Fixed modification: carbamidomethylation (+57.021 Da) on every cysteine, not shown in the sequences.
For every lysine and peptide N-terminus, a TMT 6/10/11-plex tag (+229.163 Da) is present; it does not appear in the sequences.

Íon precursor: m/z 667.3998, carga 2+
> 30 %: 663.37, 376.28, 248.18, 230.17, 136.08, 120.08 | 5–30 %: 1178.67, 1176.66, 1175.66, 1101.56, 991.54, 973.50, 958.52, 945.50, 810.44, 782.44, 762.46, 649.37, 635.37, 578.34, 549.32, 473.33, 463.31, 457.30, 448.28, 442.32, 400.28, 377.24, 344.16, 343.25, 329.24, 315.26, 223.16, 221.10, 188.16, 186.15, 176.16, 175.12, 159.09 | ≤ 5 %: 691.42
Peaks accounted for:
- y1, 376.28
- y4, 691.42
- y7, 991.54
- b1, 343.25
- b2, 400.28
- b3, 457.30
- b7, 958.52
- a1, 315.26
- Imm-W, 159.09
- tag ion, 230.17
Call: LGGWSLDK, probability 0.90 / LWNLDSK, probability 0.05
More than one peptide fits the precursor and some of the fragments.
Modifications: only the fixed ones; Formula: C56[13C]8H102N12[15N]2O16; Intensity explained: 34%; Bond coverage: 5 of 7; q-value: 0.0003; Neutral mass: 1332.785 Da; Order not shown by the fragments: S5-D7

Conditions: The sample is from Mus musculus. Sample conditions: material: spinal cord, Triton X-100 insoluble fraction; extract: 0.5% Triton X-100 insoluble fraction. Protease for the digest: trypsin. Instrument = Orbitrap Fusion Lumos.